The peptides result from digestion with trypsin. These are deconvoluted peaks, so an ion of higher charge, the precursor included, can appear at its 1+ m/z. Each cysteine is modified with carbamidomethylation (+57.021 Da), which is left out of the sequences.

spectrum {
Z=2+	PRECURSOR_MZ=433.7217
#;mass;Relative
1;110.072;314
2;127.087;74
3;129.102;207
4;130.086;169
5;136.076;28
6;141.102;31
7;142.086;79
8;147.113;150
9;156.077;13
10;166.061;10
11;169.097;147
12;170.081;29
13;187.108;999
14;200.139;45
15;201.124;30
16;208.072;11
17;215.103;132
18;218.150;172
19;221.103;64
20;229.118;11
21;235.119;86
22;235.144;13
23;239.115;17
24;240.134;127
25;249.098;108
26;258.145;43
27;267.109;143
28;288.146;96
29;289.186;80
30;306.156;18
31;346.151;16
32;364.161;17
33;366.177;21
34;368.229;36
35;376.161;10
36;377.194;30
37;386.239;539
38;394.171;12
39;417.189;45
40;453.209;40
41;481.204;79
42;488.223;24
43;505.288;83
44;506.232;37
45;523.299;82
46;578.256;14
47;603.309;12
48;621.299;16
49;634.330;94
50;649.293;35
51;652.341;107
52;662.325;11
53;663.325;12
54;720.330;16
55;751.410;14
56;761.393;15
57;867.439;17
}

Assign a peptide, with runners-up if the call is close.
{"DVEHPAAK": "99%"}

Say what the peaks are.
mz,ion
147.113,y1 +K
218.150,y2 +A
289.186,y3 +A
386.239,y4 +P
523.299,y5 +H
652.341,y6 +E
751.410,y7 +V
215.103,b2 +DV
481.204,b4 +EH
578.256,b5 +P
649.293,b6 +A
720.330,b7 +A
129.102,y1-18
130.086,y1-17
200.139,y2-18
201.124,y2-17
368.229,y4-18
634.330,y6-18
187.108,a2
453.209,a4
621.299,a6
141.102,int. PA-28
169.097,int. PA
229.118,int. VE
235.119,int. HP
239.115,int. EH-28
240.134,int. PAA
249.098,int. EH-18
267.109,int. EH
306.156,int. HPA
346.151,int. EHP-18
364.161,int. EHP
366.177,int. VEH
377.194,int. HPAA
110.072,H immonium

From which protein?
T-complex protein 1 subunit theta (LOC118276309, A0A2H1VHH7, Spodoptera frugiperda), residues 77 to 84 (shared; other genes: 1).

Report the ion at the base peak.
The signal at m/z 187.108 is annotated a2: the first 2 residues (DV), charge 1+, minus CO.